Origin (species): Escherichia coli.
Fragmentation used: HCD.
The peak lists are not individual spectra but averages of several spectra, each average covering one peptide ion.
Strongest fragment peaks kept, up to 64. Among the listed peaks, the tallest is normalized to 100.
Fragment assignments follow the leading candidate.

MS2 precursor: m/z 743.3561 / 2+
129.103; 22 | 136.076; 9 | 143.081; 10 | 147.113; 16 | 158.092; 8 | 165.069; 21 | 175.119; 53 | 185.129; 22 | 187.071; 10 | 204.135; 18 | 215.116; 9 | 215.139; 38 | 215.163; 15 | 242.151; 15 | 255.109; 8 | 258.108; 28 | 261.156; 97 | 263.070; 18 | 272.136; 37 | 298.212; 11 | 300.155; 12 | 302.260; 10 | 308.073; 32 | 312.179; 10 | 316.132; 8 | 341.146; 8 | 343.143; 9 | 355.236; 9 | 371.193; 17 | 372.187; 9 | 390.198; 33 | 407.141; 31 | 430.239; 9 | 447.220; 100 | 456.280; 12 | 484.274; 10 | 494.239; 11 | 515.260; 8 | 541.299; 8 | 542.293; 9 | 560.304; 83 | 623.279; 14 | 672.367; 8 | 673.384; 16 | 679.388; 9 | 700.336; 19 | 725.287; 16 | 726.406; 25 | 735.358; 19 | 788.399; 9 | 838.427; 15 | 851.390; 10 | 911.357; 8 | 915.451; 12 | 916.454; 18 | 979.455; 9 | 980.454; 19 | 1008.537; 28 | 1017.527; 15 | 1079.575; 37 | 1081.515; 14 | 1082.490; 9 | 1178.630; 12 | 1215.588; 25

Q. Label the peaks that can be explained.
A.
- y1-17, 158.092
- y1, 175.119
- b2, 308.073
- y2, 312.179
- b3-64, 343.143
- b3, 407.141
- y7, 838.427
- y9, 1008.537
- y10, 1079.575
- y11, 1178.630

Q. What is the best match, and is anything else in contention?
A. M(+15.99)C(+57.02)VAGLNAQNVHR - very high, 99%

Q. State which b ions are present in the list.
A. b2 and b3.

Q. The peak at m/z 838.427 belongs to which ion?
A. The peak at m/z 838.427 is the ion y7, which here means the last 7 residues (NAQNVHR), charge 1+.

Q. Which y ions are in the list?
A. y1, y2, y7, y9, y10 and y11.